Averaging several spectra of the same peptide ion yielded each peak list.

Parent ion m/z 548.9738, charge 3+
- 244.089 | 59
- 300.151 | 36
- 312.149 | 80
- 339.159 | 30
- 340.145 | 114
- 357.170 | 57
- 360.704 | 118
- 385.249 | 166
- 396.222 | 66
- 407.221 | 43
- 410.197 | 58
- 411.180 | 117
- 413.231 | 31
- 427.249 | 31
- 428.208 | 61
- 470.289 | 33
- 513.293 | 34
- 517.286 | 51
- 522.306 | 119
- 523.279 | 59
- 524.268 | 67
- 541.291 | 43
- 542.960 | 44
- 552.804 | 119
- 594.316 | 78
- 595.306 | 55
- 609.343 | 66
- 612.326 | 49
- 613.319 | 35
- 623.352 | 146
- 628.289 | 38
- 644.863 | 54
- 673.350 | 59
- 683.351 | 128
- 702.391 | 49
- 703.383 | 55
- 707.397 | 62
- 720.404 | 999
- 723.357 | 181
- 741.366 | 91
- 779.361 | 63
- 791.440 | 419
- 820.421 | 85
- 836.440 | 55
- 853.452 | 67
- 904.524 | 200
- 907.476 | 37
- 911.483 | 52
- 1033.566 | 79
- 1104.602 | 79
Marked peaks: y3+ 385.25, y4+ 522.31, y5+ 623.35, y6+ 720.40, y6++ 360.70, y7+ 791.44, y7++ 396.22, y8+ 904.52, y9+ 1033.57, y9++ 517.29, y10+ 1104.60, y10++ 552.80, y11++ 609.34, y12++ 644.86, b2+ 244.09, b3+ 357.17, b4+ 428.21, b5+ 541.29, b6+ 612.33, b7+ 741.37, y6-H2O+ 702.39, y6-NH3+ 703.38, b3-H2O+ 339.16, b3-NH3+ 340.15, b4-H2O+ 410.20, b4-NH3+ 411.18, b5-H2O+ 523.28, b5-NH3+ 524.27, b6-H2O+ 594.32, b6-NH3+ 595.31, b7-H2O+ 723.36, b8-H2O+ 836.44, b9-H2O+ 907.48, a5+ 513.29, precursor-H2O+++ 542.96, internal DIA 300.15, internal DIAL 413.23, internal LAEL 427.25, b6+ M+1 613.32
Best hit: QDIALAELAPTHPIR, 99%
Modifications: none | Elemental formula: C73H121N21O22 | Calculated monoisotopic mass: 1643.8995 Da | Matched intensity: 86% | Bonds covered: 11 of 14

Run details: The sample was obtained from Zea mays. The technique used to fragment the peptides was CID.